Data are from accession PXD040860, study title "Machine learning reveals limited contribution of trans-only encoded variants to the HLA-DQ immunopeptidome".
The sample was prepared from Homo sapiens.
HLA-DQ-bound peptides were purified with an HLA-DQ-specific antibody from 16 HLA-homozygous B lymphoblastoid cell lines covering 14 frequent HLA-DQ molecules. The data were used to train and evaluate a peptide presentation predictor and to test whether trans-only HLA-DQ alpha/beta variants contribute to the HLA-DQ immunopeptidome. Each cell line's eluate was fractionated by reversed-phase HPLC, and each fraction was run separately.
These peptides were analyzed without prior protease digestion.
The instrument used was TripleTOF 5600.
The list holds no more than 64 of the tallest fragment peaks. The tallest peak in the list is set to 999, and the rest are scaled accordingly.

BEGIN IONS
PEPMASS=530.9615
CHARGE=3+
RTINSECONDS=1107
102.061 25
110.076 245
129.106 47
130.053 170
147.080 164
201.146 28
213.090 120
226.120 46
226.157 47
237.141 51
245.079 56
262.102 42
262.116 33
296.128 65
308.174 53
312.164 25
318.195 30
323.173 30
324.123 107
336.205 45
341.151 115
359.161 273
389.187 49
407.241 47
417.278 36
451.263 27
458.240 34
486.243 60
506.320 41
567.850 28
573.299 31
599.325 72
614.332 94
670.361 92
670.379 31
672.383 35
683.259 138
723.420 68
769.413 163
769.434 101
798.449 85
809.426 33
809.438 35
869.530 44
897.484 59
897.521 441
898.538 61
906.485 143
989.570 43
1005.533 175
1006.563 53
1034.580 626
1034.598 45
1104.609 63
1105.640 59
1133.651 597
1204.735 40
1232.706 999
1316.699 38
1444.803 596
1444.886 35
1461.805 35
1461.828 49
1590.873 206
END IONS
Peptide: KPPQYIAVHVVPDQ
Posterior probability: 99%
Could also be: n/a
Calculated monoisotopic mass: 1589.8566 Da
Bond coverage: 10 of 13
Order not shown by the fragments: K1-P2, P3-Q4, I6-A7
Peak assignments:
130.053,y1-NH3
147.080,y1
213.090,internal PD
226.120,internal PQ
226.157,b2
245.079,y2-NH3
262.102,y2
308.174,internal AVH
323.173,internal PPQ
336.205,internal VHV
341.151,y3-H2O
359.161,y3
389.187,internal PQY
407.241,internal AVHV
451.263,b4
458.240,y4
486.243,internal PPQY
573.299,internal PQYIA
599.325,internal PPQYI
614.332,b5
670.361,internal PPQYIA
672.383,internal PQYIAV
798.449,b7
869.530,a8
897.521,b8
898.538,b8 isotope
1034.580,b9
1133.651,b10
1204.735,a11
1232.706,b11
1444.803,b13
1590.873,parent